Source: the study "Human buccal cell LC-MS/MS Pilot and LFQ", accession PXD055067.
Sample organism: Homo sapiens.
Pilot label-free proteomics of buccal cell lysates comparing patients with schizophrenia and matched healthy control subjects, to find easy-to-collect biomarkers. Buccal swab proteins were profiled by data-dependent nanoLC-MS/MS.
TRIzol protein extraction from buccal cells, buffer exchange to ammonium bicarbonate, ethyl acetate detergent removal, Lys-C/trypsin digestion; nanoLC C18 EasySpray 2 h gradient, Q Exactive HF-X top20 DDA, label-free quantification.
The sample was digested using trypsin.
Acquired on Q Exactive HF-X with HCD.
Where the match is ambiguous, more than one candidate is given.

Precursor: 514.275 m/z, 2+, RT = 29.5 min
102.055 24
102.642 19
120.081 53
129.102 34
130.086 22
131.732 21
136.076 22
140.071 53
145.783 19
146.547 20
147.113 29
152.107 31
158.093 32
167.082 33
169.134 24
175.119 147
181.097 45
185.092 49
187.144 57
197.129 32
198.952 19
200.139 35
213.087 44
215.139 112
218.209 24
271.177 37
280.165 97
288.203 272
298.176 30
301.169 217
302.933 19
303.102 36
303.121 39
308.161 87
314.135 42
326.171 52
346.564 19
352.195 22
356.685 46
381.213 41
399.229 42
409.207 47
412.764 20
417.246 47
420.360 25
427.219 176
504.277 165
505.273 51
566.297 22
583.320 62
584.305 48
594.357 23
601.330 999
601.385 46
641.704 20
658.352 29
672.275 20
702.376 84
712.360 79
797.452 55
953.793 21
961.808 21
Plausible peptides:
1. EPSIPSEIR: 0.50
2. EPSISPEIR: 0.25
3. something else: 0.25
Neutral mass: 1026.535 Da
Labelled peaks, assuming the first: {"y5": 601.330, "y2": 288.203, "y5++": 301.169, "b4": 427.219, "y4": 504.277, "y1": 175.119, "int. PSI-H2O": 280.165, "y5-H2O": 583.320, "parent-H2O++": 505.273, "int. PS": 185.092, "y5-NH3": 584.305, "y3": 417.246, "b4-H2O": 409.207, "b3": 314.135, "y2-NH3": 271.177, "int. PS-H2O": 167.082, "y1-NH3": 158.093, "int. PSI": 298.176, "a1": 102.055}